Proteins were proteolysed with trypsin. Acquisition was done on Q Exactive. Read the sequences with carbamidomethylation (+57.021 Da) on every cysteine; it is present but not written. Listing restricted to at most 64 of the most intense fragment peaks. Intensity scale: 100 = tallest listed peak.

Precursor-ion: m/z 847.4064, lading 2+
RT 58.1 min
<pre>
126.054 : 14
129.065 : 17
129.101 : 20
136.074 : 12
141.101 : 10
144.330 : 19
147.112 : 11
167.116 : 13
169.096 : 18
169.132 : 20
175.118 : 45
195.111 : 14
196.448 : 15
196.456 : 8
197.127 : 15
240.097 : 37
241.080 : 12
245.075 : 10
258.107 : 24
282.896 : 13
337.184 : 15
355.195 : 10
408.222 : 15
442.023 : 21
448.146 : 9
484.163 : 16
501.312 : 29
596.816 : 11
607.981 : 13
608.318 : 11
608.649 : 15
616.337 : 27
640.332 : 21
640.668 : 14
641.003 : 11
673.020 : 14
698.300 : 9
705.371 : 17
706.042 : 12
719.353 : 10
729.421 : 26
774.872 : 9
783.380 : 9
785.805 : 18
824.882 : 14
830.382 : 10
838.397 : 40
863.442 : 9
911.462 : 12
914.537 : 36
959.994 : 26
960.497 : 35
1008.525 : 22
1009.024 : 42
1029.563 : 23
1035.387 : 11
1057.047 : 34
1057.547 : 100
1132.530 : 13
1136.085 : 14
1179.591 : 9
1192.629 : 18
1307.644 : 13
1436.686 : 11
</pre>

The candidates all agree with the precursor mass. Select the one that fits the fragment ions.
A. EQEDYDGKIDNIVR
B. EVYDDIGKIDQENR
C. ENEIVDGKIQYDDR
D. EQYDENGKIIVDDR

A fits best.

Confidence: 99%
Peak identities: 136.074 -> immonium Y, 175.118 -> y_1, 240.097 -> b_2-H2O, 241.080 -> b_2-NH3, 258.107 -> b_2, 484.163 -> b_4-H2O, 501.312 -> y_4, 596.816 -> y_10^2, 616.337 -> y_5, 729.421 -> y_6, 838.397 -> p-H2O^2, 914.537 -> y_8, 1029.563 -> y_9, 1192.629 -> y_10, 1307.644 -> y_11, 1436.686 -> y_12